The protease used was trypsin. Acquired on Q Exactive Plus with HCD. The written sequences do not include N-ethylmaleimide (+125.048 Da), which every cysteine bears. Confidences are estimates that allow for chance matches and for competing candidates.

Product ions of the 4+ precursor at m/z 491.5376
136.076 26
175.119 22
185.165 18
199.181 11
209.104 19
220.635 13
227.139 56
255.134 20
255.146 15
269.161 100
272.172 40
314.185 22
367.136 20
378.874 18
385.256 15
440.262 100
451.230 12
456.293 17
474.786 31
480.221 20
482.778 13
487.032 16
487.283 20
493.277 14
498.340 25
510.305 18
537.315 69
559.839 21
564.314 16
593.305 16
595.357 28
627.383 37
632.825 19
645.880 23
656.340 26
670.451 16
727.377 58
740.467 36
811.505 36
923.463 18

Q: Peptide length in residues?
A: Residues: 18.

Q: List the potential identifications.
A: QVKGPYTAVAHALEIIPR
Est. probability: 90%

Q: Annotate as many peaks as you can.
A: y1 at 175.12 | y2 at 272.17 | y3 at 385.26 | y4 at 498.34 | y5 at 627.38 | y6 at 740.47 | y7 at 811.51 | y8 2+ at 474.79 | y10 2+ at 559.84 | y11 2+ at 595.36 | y12 2+ at 645.88 | b5 at 510.31 | y2-NH3 at 255.15 | b5-NH3 at 493.28 | b6-NH3 at 656.34 | precursor-H2O 4+ at 487.03 | precursor-NH3 4+ at 487.28 | internal AH at 209.10 | internal HALE at 451.23 | imm(Y) at 136.08

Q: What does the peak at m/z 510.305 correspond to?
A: Peak m/z 510.305 -> b5: the first 5 residues (QVKGP), charge 1+.

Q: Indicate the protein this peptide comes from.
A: T-complex protein 1 subunit gamma (CCT3, P48605), residues 428 to 445.

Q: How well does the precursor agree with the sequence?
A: Calculation gives m/z 491.5335, hence an error of +8.2 ppm.